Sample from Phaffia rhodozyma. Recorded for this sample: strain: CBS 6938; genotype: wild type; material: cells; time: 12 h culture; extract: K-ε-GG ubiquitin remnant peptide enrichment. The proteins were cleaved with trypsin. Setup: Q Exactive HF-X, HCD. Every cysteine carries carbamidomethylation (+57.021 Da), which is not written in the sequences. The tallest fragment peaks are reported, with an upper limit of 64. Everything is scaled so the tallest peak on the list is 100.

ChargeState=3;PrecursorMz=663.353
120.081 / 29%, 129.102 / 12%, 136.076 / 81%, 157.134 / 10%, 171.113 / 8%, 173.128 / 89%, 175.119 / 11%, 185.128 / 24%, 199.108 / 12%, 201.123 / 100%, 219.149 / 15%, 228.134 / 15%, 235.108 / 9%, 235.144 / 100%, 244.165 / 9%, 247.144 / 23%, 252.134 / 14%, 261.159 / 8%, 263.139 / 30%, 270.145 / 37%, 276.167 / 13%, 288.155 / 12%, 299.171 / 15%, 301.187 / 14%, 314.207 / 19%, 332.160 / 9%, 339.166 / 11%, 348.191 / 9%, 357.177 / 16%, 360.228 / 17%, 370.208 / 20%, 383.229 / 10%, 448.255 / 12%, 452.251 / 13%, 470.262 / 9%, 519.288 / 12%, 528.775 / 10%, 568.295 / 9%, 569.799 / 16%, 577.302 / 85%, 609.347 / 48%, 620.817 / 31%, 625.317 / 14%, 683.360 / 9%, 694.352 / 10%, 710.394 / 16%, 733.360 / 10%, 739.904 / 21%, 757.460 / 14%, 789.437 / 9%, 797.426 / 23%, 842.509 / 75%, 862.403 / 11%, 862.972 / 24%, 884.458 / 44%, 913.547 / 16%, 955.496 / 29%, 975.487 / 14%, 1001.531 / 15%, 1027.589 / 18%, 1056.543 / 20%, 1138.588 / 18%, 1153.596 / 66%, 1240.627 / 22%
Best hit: SLLSSLFSPTASSTPHVTR
ID confidence: very high, 99%
Could also be: none
Formula: C87H142N24O29
Theoretical neutral mass: 1987.0375 Da
Intensity explained: 54%
From protein: Uncharacterized conserved protein (A0A0F7SF54)
Position in protein: 22-40
Taxon: Phaffia rhodozyma
Neutral mass: 1987.037 Da
Order not fixed by the main ion series: S1-L2, S4-L6, P15-V17
Assignments: F immonium = 120.081; internal PT-CO = 171.113; a2 = 173.128; y1 = 175.119; internal PT = 199.108; b2 = 201.123; internal FS = 235.108; internal PTA-H2O = 252.134; internal LF = 261.159; internal PTA = 270.145; y2 = 276.167; internal LSS = 288.155; b3 = 314.207; internal FSP = 332.160; internal SLF = 348.191; internal SPTA = 357.177; b4-H2O = 383.229; b5-H2O = 470.262; y10²⁺ = 528.775; y11-H2O²⁺ = 568.295; y11²⁺ = 577.302; y5 = 609.347; y12²⁺ = 620.817; y13²⁺ = 694.352; y6 = 710.394; y7 = 797.426; y8 = 884.458; y9 = 955.496; y10 = 1056.543; y11 = 1153.596; y12 = 1240.627
Probable second peptide in the scan: IALNAPLLSLSGR, 2+, precursor 662.90. Ions: b2 = 185.128; y5 = 519.288; y8 = 842.509; y9 = 913.547; y10 = 1027.589